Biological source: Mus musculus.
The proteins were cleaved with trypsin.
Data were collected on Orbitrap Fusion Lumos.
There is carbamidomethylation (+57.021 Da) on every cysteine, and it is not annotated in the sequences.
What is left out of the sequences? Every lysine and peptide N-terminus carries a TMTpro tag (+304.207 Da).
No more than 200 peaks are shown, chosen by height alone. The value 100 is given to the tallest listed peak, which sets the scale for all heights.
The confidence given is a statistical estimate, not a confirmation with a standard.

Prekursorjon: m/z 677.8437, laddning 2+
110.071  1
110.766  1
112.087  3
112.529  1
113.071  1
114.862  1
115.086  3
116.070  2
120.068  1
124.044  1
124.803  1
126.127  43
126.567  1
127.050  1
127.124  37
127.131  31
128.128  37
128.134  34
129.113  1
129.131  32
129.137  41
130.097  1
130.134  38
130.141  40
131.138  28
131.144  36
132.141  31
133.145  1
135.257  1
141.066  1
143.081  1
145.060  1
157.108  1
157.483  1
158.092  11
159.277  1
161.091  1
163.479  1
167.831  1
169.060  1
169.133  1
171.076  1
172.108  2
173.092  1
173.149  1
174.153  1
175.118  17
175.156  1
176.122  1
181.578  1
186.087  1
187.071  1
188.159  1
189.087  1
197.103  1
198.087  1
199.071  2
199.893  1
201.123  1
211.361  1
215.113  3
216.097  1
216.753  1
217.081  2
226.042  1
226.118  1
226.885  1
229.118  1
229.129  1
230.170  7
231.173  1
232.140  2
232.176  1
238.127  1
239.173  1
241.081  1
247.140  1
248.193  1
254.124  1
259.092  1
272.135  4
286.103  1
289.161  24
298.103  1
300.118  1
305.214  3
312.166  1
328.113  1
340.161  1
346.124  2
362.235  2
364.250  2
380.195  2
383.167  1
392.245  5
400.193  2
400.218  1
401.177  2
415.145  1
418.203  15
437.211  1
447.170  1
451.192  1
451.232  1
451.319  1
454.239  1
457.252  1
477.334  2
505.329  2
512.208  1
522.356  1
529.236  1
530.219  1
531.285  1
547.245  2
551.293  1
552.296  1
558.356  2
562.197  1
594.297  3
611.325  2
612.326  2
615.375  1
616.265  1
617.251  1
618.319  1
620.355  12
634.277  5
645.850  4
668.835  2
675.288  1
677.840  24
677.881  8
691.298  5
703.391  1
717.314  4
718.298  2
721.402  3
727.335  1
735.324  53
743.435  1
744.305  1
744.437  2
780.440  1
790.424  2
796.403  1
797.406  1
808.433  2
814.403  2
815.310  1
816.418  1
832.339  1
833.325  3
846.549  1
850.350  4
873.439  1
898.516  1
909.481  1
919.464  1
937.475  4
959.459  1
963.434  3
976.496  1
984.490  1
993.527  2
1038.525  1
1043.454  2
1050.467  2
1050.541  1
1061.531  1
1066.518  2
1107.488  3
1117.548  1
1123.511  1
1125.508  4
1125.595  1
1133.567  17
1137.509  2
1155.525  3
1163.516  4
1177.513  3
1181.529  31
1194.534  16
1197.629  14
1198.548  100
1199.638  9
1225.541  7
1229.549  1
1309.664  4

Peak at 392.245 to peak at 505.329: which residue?
The peaks are 113.084 apart, matching leucine or isoleucine (L/I) with residue mass 113.084.

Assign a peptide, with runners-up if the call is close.
SLDTSEEGGR (0.99)

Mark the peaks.
175.118 [y1]; 232.140 [y2]; 289.161 [y3]; 418.203 [y4]; 547.245 [y5]; 634.277 [y6]; 735.324 [y7]; 850.350 [y8]; 963.434 [y9]; 392.245 [b1]; 505.329 [b2]; 620.355 [b3]; 721.402 [b4]; 808.433 [b5]; 937.475 [b6]; 1066.518 [b7]; 157.108 [y1-H2O]; 158.092 [y1-NH3]; 215.113 [y2-NH3]; 272.135 [y3-NH3]; 400.193 [y4-H2O]; 401.177 [y4-NH3]; 529.236 [y5-H2O]; 530.219 [y5-NH3]; 616.265 [y6-H2O]; 617.251 [y6-NH3]; 717.314 [y7-H2O]; 718.298 [y7-NH3]; 832.339 [y8-H2O]; 833.325 [y8-NH3]; 703.391 [b4-H2O]; 790.424 [b5-H2O]; 919.464 [b6-H2O]; 364.250 [a1]; 477.334 [a2]; 780.440 [a5]; 909.481 [a6]; 1038.525 [a7]; 668.835 [parent-H2O^2+]; 677.840 [parent^2+]; 328.113 [int. SEE-H2O]; 346.124 [int. SEE]; 447.170 [int. TSEE]; 112.087 [R-NH3 immonium]; 129.113 [R immonium]; 305.214 [tag ion]; 126.127 [reporter]; 127.124 [reporter]; 127.131 [reporter]; 128.128 [reporter]; 128.134 [reporter]; 129.131 [reporter]; 129.137 [reporter]; 130.134 [reporter]; 130.141 [reporter]; 131.138 [reporter]; 131.144 [reporter]; 132.141 [reporter]; 133.145 [reporter]; 176.122 [y1 isotope]
Probable co-eluting peptide: GPVGQPGPQGR/2 at m/z 677.38, with 457.252 [y4]; 558.356 [b3]; 611.325 [y6]; 615.375 [b4]; 743.435 [b5]; 796.403 [y8]